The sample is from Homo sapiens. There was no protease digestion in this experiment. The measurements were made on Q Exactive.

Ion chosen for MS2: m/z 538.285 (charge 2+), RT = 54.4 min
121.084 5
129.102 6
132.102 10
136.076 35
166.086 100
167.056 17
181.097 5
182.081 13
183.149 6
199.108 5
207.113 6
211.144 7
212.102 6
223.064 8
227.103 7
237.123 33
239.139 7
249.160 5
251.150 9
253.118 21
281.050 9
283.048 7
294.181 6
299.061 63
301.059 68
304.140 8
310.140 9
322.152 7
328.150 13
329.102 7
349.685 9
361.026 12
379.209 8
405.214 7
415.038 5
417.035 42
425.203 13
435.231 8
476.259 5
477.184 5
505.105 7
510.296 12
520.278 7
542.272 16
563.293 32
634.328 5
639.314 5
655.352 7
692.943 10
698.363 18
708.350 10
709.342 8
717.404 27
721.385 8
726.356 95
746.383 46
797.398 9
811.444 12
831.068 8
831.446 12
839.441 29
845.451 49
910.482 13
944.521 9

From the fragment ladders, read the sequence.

With m/z 538.285 and charge 2+, the precursor has a neutral mass of 1074.555 Da.

b ladder as read from the N-terminus, with a proton (1.007) as the base:
b ion 322.152: +321.145 = a stretch of undetermined residues
b ion 435.231: +113.079 = L/I
b ion 563.293: +128.062 = Q
b ion 726.356: +163.063 = Y
b ion 839.441: +113.085 = L/I
b ion 910.482: +71.041 = A
MH+ less water exceeds the last b ion by 147.07, corresponding to F

Result: <321.145>LQYLAF, incomplete where a mass is shown. Leu and Ile weigh the same, so both are written L.

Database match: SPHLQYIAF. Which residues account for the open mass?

321.145 = SPH (calculated 321.144)
The whole peptide comes to 1074.550 Da, against 1074.555 measured.

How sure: 0.99
Ions assigned: 136.08 = immonium Y | 166.09 = y1 | 237.12 = y2 | 304.14 = b3-H2O | 322.15 = b3 | 379.21 = internal-HLQ | 405.21 = internal-LQY | 435.23 = b4 | 476.26 = internal-PHLQ | 542.27 = internal-HLQY | 563.29 = b5 | 698.36 = a6 | 708.35 = b6-H2O | 726.36 = b6 | 811.44 = a7 | 839.44 = b7 | 910.48 = b8